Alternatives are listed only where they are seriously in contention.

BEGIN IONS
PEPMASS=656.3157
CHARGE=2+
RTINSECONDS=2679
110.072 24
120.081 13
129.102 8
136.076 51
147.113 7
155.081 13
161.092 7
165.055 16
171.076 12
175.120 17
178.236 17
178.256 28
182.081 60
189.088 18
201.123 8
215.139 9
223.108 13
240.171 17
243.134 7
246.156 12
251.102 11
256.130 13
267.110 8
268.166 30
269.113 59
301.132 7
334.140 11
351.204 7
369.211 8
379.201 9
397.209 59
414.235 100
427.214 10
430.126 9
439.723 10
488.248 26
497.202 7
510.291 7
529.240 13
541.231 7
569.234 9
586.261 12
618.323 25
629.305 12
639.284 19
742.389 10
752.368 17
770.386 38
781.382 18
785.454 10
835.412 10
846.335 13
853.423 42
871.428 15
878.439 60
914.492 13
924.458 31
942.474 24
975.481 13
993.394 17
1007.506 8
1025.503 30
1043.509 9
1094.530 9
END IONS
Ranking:
1. EVYHGAITATSY (firm, 99%)
Modifications: none; Molecular formula: C59H86N14O20; Calculated monoisotopic mass: 1310.6143 Da; Error: +2.0 ppm; Intensity explained: 39%; Cleavages seen: 7 of 11; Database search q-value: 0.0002; Peptide ends: one end was not made by the enzyme
Ions assigned:
110.072	imm H
136.076	imm Y
182.081	y1
201.123	a2
251.102	y2-H2O
269.113	y2
427.214	b8-H2O^2+
529.240	b4
586.261	b5
639.284	b6-H2O
742.389	a7
752.368	b7-H2O
770.386	b7
853.423	b8-H2O
871.428	b8
924.458	b9-H2O
942.474	b9
1025.503	b10-H2O
1043.509	b10

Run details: Sample organism: Moorella thermoacetica ATCC 39073. Sample conditions: strain: ATCC 39073. Protein digestion was performed with trypsin. Acquired on Orbitrap Fusion Lumos with HCD.